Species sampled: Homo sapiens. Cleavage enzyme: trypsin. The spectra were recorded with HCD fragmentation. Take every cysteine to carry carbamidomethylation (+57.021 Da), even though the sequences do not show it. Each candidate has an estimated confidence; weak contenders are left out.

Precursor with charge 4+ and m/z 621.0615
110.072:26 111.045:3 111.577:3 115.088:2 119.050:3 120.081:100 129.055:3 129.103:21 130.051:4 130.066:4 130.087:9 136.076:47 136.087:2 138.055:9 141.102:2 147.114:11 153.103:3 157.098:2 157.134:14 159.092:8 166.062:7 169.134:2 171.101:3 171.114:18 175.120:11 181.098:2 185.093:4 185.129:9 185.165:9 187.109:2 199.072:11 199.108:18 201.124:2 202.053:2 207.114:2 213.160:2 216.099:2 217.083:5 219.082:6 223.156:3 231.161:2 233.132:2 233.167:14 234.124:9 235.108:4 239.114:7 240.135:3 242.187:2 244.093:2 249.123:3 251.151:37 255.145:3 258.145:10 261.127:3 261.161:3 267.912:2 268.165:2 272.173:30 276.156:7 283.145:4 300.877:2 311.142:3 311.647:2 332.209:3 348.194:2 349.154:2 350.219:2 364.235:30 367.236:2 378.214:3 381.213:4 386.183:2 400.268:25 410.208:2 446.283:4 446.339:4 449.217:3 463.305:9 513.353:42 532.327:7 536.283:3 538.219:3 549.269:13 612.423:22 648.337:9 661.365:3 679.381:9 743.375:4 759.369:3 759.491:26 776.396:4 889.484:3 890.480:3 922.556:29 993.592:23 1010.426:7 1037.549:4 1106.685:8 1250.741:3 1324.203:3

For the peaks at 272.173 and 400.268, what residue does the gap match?
Here the gap is 128.095, a match for lysine (K) with its residue mass of 128.095.

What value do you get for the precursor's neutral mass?
2480.217 Da; that is (m/z − 1.00728) times 4.

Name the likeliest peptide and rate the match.
TPTGTHGDAGDFAM[+15.9949]IAYFVLKPR, near certain

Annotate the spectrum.
175.12	y1
272.17	y2
400.27	y3
513.35	y4
612.42	y5
759.49	y6
922.56	y7
993.59	y8
1106.69	y9
199.11	b2
1010.43	b11
255.15	y2-NH3
181.10	b2-H2O
171.11	a2
157.13	int IA-CO
185.13	int IA
185.17	int VL-CO
207.11	int AY-CO
213.16	int VL
219.08	int AM[+15.9949]
233.13	int M[+15.9949]I-CO
235.11	int AY
239.11	int TH
242.19	int LK
244.09	int GDA
261.13	int M[+15.9949]I
283.15	int YF-CO
311.14	int YF
348.19	int IAY
410.21	int YFV
110.07	immonium H
120.08	immonium F
136.08	immonium Y

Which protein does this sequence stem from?
DNA ligase 4 (LIG4, P49917), residues 114 to 136.